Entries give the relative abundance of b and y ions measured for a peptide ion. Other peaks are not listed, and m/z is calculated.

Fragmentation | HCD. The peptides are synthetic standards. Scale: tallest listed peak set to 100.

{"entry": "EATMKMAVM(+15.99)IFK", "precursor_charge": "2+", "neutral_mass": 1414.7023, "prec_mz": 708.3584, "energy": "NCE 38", "MZ": [147.113,201.087,294.181,302.135,407.265,431.712,433.175,492.274,505.229,554.301,557.795,561.270,608.319,653.369,692.311,724.406,763.348,855.447,862.416,983.542,1009.452,1114.582], "rel_int": [66,57,100,69,20,2,6,5,3,14,3,11,4,11,19,24,19,39,21,18,9,4], "label": ["y1","b2","y2","b3","y3","b8(2+)","b4","y8(2+)","b9(2+)","y4","y9(2+)","b5","y10(2+)","y5","b6","y6","b7","y7","b8","y8","b9","y9"]}

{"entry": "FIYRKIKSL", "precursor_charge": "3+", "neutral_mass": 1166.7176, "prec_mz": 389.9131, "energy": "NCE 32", "MZ": [132.102,219.134,261.160,347.229,372.758,454.290,460.313,475.303,510.832,518.819,588.408,708.419,744.509,821.503,907.572], "rel_int": [22,37,4,11,3,100,1,4,61,2,5,8,4,3,13], "label": ["y1","y2","b2","y3","y6(2+)","y7(2+)","y4","b7(2+)","y8(2+)","b8(2+)","y5","b5","y6","b6","y7"]}

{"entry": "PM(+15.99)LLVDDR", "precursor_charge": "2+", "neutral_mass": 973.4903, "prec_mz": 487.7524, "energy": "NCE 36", "MZ": [175.119,245.095,290.146,358.180,405.173,471.264,504.241,617.325,730.409,877.445], "rel_int": [50,66,100,20,12,6,27,49,77,12], "label": ["y1","b2","y2","b3","y3","b4","y4","y5","y6","y7"]}

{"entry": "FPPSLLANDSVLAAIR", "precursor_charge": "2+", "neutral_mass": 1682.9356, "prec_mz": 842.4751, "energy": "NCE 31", "MZ": [175.119,245.128,288.203,342.181,359.240,429.213,430.277,542.297,543.361,642.430,655.381,720.414,726.419,729.462,768.941,844.489,958.532,1029.569,1142.653,1255.737,1342.769,1439.822], "rel_int": [7,19,1,1,3,3,4,5,4,2,5,9,1,18,100,8,18,37,29,9,10,89], "label": ["y1","b2","y2","b3","y3","b4","y4","b5","y5","y6","b6","y14(2+)","b7","y7","y15(2+)","y8","y9","y10","y11","y12","y13","y14"]}

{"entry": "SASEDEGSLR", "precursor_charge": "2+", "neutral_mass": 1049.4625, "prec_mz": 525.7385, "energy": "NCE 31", "MZ": [159.076,175.119,246.108,288.203,375.235,403.188,432.257,446.704,482.223,490.178,561.299,676.326,805.369,892.401,963.438], "rel_int": [47,10,12,3,4,1,32,11,2,2,32,76,33,100,2], "label": ["b2","y1","b3","y2","y3","y7(2+)","y4","y8(2+)","y9(2+)","b5","y5","y6","y7","y8","y9"]}

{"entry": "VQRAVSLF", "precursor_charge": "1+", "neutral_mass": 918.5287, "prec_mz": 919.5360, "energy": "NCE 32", "MZ": [228.134,384.235,455.272,554.341,641.373,692.409,754.457], "rel_int": [69,100,27,32,31,40,85], "label": ["b2","b3","b4","b5","b6","y6","b7"]}

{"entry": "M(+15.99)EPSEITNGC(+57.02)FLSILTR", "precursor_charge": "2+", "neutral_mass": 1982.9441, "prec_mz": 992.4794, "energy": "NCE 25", "MZ": [175.119,276.167,277.085,374.138,389.251,461.170,502.335,589.367,590.213,702.451,703.297,804.344,849.519,854.440,918.387,918.962,1009.550,1066.571,1135.439,1180.614,1281.662,1394.746,1523.789,1707.873], "rel_int": [3,6,9,2,14,2,5,13,10,5,18,5,5,100,3,1,4,13,1,12,29,9,2,4], "label": ["y1","y2","b2","b3","y3","b4","y4","y5","b5","y6","b6","b7","y7","y15(2+)","b8","y16(2+)","y8","y9","b10","y10","y11","y12","y13","y15"]}

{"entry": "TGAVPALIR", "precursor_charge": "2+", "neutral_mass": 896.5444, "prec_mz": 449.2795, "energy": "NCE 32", "MZ": [159.076,175.119,230.114,285.192,329.182,401.287,472.324,569.377,668.445,739.482,796.504], "rel_int": [27,6,61,13,3,2,4,100,7,6,4], "label": ["b2","y1","b3","y5(2+)","b4","y3","y4","y5","y6","y7","y8"]}

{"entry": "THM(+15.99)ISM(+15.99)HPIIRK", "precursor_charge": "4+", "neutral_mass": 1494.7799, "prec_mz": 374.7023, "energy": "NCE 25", "MZ": [147.113,193.578,239.114,293.636,303.214,313.721,333.192,370.887,382.250,386.149,416.298,455.768,465.585,484.210,499.233,499.284,529.382,540.752,555.826,626.435,763.494], "rel_int": [14,4,57,13,11,91,6,5,37,39,35,46,20,5,13,90,15,5,12,100,9], "label": ["y1","b3(2+)","b2","b5(2+)","y2","y5(2+)","y8(3+)","y9(3+)","y6(2+)","b3","y3","y7(2+)","y11(3+)","b8(2+)","b4","y8(2+)","y4","b9(2+)","y9(2+)","y5","y6"]}

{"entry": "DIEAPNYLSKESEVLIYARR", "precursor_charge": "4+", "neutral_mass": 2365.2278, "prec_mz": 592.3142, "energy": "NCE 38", "MZ": [175.119,229.118,339.706,358.161,396.248,402.257,445.782,455.261,484.272,510.303,521.967,553.819,565.320,576.321,614.335,618.341,646.686,670.365,678.405,682.388,713.380,725.904,782.446,791.489,863.978,890.557,920.999,969.526,1106.632,1235.674], "rel_int": [36,37,3,11,3,4,9,1,4,2,3,19,9,8,8,22,42,5,6,25,1,100,68,4,52,3,44,21,3,3], "label": ["y1","b2","y5(2+)","b3","y6(2+)","y3","y7(2+)","y11(3+)","y12(3+)","y8(2+)","y13(3+)","y9(2+)","y4","y14(3+)","y15(3+)","y10(2+)","y16(3+)","y17(3+)","y5","y11(2+)","y18(3+)","y12(2+)","y13(2+)","y6","y14(2+)","y7","y15(2+)","y16(2+)","y9","y10"]}

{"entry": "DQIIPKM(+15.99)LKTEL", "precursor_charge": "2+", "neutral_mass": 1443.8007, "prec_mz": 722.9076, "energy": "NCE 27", "MZ": [244.093,261.145,357.177,362.192,470.261,488.281,490.287,542.315,544.823,592.839,601.365,603.371,657.360,665.394,750.407,842.444,878.502,955.528,975.554,1083.623,1088.638,1201.722], "rel_int": [82,1,100,7,19,9,5,2,8,11,6,2,16,6,2,1,2,3,56,5,11,3], "label": ["b2","y2","b3","y3","b4","y8(2+)","y4","b9(2+)","y9(2+)","b10(2+)","y10(2+)","y5","b11(2+)","y11(2+)","y6","b7","y7","b8","y8","b9","y9","y10"]}